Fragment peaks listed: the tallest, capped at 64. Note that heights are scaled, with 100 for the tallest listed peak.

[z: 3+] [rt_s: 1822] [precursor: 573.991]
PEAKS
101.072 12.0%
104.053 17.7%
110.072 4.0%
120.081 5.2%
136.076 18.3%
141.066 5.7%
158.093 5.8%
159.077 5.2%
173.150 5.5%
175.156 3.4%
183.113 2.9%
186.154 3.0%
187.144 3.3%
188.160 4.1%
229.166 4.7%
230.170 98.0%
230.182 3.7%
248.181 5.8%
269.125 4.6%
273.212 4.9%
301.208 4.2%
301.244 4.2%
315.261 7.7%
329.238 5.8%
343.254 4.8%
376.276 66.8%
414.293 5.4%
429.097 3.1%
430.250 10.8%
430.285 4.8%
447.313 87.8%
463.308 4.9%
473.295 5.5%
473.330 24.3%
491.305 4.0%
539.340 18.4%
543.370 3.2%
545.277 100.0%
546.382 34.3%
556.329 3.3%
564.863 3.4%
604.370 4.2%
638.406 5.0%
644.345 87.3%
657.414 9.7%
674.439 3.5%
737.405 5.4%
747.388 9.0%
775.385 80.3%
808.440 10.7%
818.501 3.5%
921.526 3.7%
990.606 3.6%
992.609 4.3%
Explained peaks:
545.28 → b3
230.17 → cleaved tag
447.31 → y2
644.35 → b4
775.39 → b5
376.28 → y1
546.38 → y3
104.05 → imm(M)
101.07 → imm(Q)
430.25 → b2
657.41 → y4-NH3
747.39 → a5
141.07 → int GT-H2O
473.30 → y7²⁺
159.08 → int GT
273.21 → a1
430.29 → y2-NH3
301.21 → b1
674.44 → y4
Proposed peptides:
  (+229.16)-AEDVMIGTQVAK(+229.16), confident
PTMs: a TMT 6/10/11-plex tag on the N-terminus and a TMT 6/10/11-plex tag on K12 | Calculated monoisotopic mass: 1718.9643 Da | Explained intensity: 76% | Backbone bonds with an ion: 9 of 11 | Observed mass: 1718.951 Da

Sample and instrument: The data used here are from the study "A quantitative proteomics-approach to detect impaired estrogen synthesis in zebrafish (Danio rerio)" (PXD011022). Sample organism: Danio rerio. Recorded for this sample: material: testis; time: 21 days exposure. The proteins underwent trypsin digestion. Instrument used: Q Exactive.